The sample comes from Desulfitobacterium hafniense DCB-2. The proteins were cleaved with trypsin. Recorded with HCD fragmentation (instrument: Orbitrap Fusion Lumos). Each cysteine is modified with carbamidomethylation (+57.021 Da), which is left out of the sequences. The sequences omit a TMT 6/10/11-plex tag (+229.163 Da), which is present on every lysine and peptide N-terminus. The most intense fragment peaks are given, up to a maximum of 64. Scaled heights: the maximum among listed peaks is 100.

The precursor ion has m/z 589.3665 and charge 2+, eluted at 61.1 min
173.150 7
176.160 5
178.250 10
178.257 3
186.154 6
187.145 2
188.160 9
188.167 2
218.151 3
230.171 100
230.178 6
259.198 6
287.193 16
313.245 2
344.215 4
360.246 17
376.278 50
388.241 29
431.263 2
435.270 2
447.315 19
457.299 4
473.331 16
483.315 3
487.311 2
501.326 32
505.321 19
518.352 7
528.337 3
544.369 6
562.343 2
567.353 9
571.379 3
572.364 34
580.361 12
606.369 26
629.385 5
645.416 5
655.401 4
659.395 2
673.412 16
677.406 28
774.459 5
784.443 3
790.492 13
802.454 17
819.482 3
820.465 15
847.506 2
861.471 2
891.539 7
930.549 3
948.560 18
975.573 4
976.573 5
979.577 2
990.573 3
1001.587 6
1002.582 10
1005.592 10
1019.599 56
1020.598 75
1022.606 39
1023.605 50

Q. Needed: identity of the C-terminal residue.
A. K, lysine.

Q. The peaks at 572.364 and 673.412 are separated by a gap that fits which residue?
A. Gap: 101.048 | Match: threonine (T) | Residue mass: 101.048

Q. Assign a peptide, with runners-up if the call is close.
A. GTLATEK
Est. probability: 99%

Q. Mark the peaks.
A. tag ion (230.171); a_1 (259.198); b_1 (287.193); a_2 (360.246); y_1 (376.278); b_2 (388.241); a_3 (473.331); b_3-H2O (483.315); y_2-H2O (487.311); b_3 (501.326); y_2 (505.321); a_4 (544.369); b_4 (572.364); parent-H2O 2+ (580.361); y_3 (606.369); a_5 (645.416); b_5-H2O (655.401); y_4-H2O (659.395); b_5 (673.412); y_4 (677.406); a_6 (774.459); b_6-H2O (784.443); y_5 (790.492); b_6 (802.454); y_6 (891.539)